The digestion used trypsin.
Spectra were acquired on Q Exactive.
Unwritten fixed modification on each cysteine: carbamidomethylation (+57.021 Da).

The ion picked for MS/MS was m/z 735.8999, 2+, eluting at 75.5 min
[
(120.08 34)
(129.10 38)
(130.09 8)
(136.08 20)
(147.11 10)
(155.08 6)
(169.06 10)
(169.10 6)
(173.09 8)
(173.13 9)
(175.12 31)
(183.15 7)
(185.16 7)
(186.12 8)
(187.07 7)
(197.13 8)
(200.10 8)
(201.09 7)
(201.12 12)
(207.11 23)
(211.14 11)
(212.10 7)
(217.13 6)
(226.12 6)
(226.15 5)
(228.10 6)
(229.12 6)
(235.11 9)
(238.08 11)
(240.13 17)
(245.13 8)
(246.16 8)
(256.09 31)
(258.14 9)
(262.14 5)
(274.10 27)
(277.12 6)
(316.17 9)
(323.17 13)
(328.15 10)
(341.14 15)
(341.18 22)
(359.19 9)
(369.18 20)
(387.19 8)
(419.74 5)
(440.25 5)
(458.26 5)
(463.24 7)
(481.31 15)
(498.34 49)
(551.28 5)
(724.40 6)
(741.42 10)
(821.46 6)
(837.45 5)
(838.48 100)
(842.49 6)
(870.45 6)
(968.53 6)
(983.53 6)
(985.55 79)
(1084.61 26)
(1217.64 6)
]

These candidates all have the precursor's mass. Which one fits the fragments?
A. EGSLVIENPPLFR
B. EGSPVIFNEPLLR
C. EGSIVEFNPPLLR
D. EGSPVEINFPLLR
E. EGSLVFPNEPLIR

Selected: E, EGSLVFPNEPLIR.

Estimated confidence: near certain
Peak assignments:
120.08,imm F
169.06,b(2)-H2O
173.13,internal SL-CO
175.12,y(1)
183.15,internal PL-CO
187.07,b(2)
201.12,internal SL
211.14,internal PL
212.10,internal PN
217.13,internal FP-CO
240.13,internal GSL-H2O
245.13,internal FP
256.09,b(3)-H2O
258.14,internal GSL
274.10,b(3)
341.14,internal PNE
359.19,a(4)
369.18,b(4)-H2O
387.19,b(4)
419.74,y(7)²⁺
481.31,y(4)-NH3
498.34,y(4)
551.28,internal PNEPL
724.40,y(6)-NH3
741.42,y(6)
821.46,y(7)-NH3
838.48,y(7)
968.53,y(8)-NH3
985.55,y(8)
1084.61,y(9)